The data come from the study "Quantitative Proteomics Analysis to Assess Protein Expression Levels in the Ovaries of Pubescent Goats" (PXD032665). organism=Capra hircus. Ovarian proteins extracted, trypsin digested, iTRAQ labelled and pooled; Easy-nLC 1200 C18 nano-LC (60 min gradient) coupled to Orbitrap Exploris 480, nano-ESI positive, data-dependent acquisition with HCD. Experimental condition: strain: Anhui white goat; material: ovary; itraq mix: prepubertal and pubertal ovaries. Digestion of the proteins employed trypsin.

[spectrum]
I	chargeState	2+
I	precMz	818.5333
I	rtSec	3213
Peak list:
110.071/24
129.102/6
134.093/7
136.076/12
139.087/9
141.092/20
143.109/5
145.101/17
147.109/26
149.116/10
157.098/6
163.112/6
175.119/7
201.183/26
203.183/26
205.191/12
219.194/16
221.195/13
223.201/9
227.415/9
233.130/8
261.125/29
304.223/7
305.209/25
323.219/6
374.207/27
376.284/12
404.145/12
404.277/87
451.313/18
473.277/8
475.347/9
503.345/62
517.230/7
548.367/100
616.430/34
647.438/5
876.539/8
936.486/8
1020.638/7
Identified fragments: imm Y at 136.08 | tag ion at 305.21 | internal-LPY at 374.21 | a1 at 376.28 | b1 at 404.28 | y1 at 451.31 | a2 at 475.35 | b2 at 503.35 | y2 at 548.37 | b3 at 616.43 | y3 at 647.44 | b5 at 876.54 | y6 at 1020.64
Ranked matches:
  (itraq8)-VVLPYLVPK(itraq8) (confidence 0.99)
Formula: C66[13C]14H134N16[15N]2O17; Error: -3.9 ppm; Share of listed intensity explained: 54%; Backbone bonds with an ion: 7 of 8; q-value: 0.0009; Measured neutral mass: 1635.052 Da; Stretches of unproven order: P4-Y5